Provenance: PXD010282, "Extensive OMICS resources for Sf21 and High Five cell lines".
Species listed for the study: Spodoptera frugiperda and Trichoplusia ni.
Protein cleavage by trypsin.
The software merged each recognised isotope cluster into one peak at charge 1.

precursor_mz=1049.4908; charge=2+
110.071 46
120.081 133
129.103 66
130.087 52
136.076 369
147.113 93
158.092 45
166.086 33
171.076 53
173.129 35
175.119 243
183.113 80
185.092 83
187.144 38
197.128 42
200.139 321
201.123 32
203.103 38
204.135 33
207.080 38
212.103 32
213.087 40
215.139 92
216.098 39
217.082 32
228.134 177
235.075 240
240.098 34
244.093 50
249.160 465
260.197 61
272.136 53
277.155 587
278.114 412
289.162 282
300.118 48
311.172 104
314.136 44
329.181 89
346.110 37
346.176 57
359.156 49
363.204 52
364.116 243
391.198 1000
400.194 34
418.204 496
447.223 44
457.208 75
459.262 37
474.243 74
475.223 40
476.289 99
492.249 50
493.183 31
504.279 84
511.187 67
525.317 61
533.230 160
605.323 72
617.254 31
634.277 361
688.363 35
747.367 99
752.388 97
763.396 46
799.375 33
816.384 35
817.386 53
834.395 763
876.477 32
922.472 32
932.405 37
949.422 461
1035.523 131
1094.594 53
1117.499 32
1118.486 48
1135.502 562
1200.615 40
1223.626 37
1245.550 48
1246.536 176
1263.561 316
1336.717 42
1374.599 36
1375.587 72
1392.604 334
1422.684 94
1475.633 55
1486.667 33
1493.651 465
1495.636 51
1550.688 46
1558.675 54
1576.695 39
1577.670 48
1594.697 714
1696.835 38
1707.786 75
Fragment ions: 136.08 = immonium Y; 158.09 = y1-NH3; 173.13 = int SI-CO; 175.12 = y1; 183.11 = int SI-H2O; 185.09 = int TT-H2O; 187.14 = int IT-CO; 197.13 = int IT-H2O; 200.14 = int NI-CO; 201.12 = int SI; 203.10 = int TT; 215.14 = int IT; 216.10 = int EN-CO; 217.08 = int TD; 228.13 = int NI; 244.09 = int EN; 249.16 = a2; 272.14 = y2-NH3; 277.16 = b2; 278.11 = int YN; 289.16 = y2; 311.17 = int NIT-H2O; 329.18 = int NIT; 359.16 = int TEQ; 363.20 = a3; 391.20 = b3; 400.19 = y3-H2O; 418.20 = y3; 476.29 = a4; 492.25 = int YNIT; 504.28 = b4; 533.23 = y4; 605.32 = b5; 617.25 = y5-NH3; 634.28 = y5; 688.36 = b6-H2O; 747.37 = y6; 816.38 = y7-H2O; 834.40 = y7; 949.42 = y8; 1117.50 = y9-H2O; 1135.50 = y9; 1245.55 = y10-H2O; 1263.56 = y10; 1374.60 = y11-H2O; 1375.59 = y11-NH3; 1392.60 = y11; 1475.63 = y12-H2O; 1493.65 = y12; 1576.70 = y13-H2O; 1577.67 = y13-NH3; 1594.70 = y13; 1707.79 = y14
Ranked matches:
1) IYNITTEQWDSITDENR | confident, 99%
Cleavages seen: 15 of 16
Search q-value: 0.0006
Source protein: Serine/threonine-protein kinase TOR (LOC118271657, A0A2H1WT43)
Species: Spodoptera frugiperda
Observed mass: 2096.967 Da